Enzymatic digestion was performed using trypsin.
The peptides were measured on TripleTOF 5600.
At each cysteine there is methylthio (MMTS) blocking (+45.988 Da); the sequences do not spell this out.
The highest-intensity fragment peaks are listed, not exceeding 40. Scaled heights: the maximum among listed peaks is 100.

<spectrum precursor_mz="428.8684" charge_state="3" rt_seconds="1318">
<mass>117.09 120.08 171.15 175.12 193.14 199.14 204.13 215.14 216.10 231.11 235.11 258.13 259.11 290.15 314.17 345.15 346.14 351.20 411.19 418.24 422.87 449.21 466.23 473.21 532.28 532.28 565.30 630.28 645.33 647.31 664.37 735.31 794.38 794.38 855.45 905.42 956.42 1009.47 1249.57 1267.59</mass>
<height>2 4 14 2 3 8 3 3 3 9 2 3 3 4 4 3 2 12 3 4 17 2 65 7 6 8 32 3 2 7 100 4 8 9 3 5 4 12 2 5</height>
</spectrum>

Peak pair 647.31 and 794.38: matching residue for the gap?
Gap: 147.07 | Match: phenylalanine (F) | Residue mass: 147.07

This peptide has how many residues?
10 amino acid residues.

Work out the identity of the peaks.
120.08 imm F, 258.13 b2-H2O, 259.11 b2-NH3, 290.15 y2, 345.15 b3-H2O, 346.14 b3-NH3, 418.24 y3, 422.87 precursor-H2O 3+, 473.21 b4-H2O, 532.28 y4, 630.28 y5-NH3, 647.31 y5, 735.31 b6-H2O, 794.38 y6, 1009.47 y8

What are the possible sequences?
QFSQFDNKDR (99%)